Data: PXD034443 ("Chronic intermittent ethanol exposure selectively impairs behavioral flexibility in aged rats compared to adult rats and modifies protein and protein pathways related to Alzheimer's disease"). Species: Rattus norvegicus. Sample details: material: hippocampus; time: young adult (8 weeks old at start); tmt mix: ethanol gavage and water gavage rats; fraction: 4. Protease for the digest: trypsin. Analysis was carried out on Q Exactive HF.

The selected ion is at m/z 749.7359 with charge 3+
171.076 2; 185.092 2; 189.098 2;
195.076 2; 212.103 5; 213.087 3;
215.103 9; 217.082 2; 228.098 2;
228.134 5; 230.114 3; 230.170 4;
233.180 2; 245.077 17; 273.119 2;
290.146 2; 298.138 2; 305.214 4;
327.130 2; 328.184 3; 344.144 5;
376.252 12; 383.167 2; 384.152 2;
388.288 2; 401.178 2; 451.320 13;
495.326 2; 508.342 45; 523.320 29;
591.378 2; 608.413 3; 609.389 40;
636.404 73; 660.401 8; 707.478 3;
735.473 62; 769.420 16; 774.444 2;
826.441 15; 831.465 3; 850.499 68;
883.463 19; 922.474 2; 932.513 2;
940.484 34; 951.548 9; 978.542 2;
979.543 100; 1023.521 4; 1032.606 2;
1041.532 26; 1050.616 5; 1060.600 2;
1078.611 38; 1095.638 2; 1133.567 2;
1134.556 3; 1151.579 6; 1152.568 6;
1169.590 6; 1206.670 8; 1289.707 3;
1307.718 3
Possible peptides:
#1 [TMTpro]-AFLVDEVQTGGGC[Carbamidomethyl]TGK[TMTpro] [almost certain, 99%]
Modifications: a TMTpro tag on the N-terminus, carbamidomethylation on C13 and a TMTpro tag on K16
Molecular formula: C85[13C]14H161N21[15N]4O31S
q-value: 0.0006
Source protein: 4-aminobutyrate aminotransferase, mitochondrial (Abat, P50554)
Protein positions: 322-337
Order not fixed by the main ion series: none
Identified fragments:
212.103 → int(QT-H2O)
215.103 → int(VD)
217.082 → int(DE-CO)
228.134 → int(VQ)
230.114 → int(QT)
245.077 → int(DE)
273.119 → int(TGGG)
305.214 → cleaved tag
328.184 → int(LVD)
344.144 → int(VDE)
376.252 → b1
451.320 → y1
495.326 → a2
508.342 → y2
523.320 → b2
591.378 → y3-H2O
608.413 → a3
609.389 → y3
636.404 → b3
707.478 → a4
735.473 → b4
769.420 → y4
826.441 → y5
850.499 → b5
883.463 → y6
922.474 → y7-H2O
940.484 → y7
951.548 → a6
979.543 → b6
1023.521 → y8-H2O
1041.532 → y8
1050.616 → a7
1060.600 → b7-H2O
1078.611 → b7
1151.579 → y9-H2O
1152.568 → y9-NH3
1169.590 → y9
1206.670 → b8
1289.707 → b9-H2O
1307.718 → b9